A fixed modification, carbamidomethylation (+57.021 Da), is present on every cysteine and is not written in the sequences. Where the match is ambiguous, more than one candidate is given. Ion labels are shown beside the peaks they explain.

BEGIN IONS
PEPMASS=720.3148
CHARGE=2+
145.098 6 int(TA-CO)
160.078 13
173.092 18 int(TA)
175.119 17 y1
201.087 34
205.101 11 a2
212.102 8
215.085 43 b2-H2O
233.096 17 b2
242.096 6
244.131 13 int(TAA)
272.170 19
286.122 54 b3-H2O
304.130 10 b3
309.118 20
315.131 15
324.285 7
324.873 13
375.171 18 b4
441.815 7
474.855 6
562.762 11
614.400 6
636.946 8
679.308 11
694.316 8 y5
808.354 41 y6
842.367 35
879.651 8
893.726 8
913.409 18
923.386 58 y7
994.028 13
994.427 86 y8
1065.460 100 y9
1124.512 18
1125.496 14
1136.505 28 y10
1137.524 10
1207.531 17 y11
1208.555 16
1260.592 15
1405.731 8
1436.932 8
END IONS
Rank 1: MTAAAADNNEFER 0.99
Precursor error: +0.2 ppm; Intensity explained: 60%; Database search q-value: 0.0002; Source protein: Intron-binding protein aquarius (emb-4, Q9U1Q7); Measured neutral mass: 1438.615 Da; Order not shown by the fragments: M1-T2, N9-E12

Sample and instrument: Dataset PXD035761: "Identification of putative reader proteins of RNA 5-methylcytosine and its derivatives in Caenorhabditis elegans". Source organism: Caenorhabditis elegans. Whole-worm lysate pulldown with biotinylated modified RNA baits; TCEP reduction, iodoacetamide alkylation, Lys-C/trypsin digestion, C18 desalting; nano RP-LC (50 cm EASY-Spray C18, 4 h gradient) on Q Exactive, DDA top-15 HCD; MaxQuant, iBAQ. Sample conditions: material: whole worm lysate, RNA bait pulldown; time: gravid adult; medium: NGM plates with E. coli HB101. Proteolytic enzyme: trypsin. MS used: Q Exactive. Fragment m/z values are singly charged equivalents where a charge could be assigned, and as recorded otherwise.